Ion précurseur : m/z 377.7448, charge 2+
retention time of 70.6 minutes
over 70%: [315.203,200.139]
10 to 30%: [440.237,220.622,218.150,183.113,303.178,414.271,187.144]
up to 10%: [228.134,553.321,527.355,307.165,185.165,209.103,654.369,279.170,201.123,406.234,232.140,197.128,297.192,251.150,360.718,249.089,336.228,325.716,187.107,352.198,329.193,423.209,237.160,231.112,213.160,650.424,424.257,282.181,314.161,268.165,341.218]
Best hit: NILVPAK - very strong, 98%
Modifications: none | Elemental formula: C35H63N9O9 | Calculated monoisotopic mass: 753.4749 Da | Explained intensity: 57% | Bond coverage: 4 of 6 | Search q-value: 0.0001 | Protein: DNA polymerase III, delta subunit, putative (CT1606, Q8KC20) | Organism: Chlorobaculum tepidum | Precursor neutral mass: 753.475 Da
Peak labels: 185.165 = internal LV-CO | 197.128 = internal VP | 200.139 = a_2 | 201.123 = y_2-NH3 | 213.160 = internal LV | 218.150 = y_2 | 228.134 = b_2 | 268.165 = internal VPA | 297.192 = y_3-H2O | 315.203 = y_3 | 341.218 = b_3 | 414.271 = y_4 | 527.355 = y_5

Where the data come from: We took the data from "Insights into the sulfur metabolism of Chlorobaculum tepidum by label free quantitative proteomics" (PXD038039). Sample: Chlorobaculum tepidum TLS. The sample: material: whole cell lysate; time: 40 hours post incubation. Protease used: trypsin. These are HCD spectra.